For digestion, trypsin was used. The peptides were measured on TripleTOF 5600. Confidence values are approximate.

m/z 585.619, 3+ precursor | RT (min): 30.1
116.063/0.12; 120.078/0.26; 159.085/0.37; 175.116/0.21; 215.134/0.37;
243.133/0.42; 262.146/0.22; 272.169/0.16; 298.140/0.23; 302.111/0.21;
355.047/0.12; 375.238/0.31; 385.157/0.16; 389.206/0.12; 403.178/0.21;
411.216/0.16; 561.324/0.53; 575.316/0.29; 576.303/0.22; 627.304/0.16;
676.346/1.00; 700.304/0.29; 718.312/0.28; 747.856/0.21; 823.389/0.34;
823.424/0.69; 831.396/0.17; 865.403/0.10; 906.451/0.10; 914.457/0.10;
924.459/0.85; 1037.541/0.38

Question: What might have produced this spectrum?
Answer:
#1 LESVEC(cam)LTFDWISR, probability 99%

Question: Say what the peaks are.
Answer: y1 at 175.116, y2 at 262.146, y3 at 375.238, y4 at 561.324, y5 at 676.346, y6 at 823.424, y7 at 924.459, y8 at 1037.541, b2 at 243.133, b6 at 718.312, b7 at 831.396, y7-H2O at 906.451, y12-H2O++ at 747.856, b4-H2O at 411.216, b6-H2O at 700.304, imm F at 120.078

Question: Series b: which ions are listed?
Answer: b2, b6 and b7.

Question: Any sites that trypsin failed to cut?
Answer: Count: 0.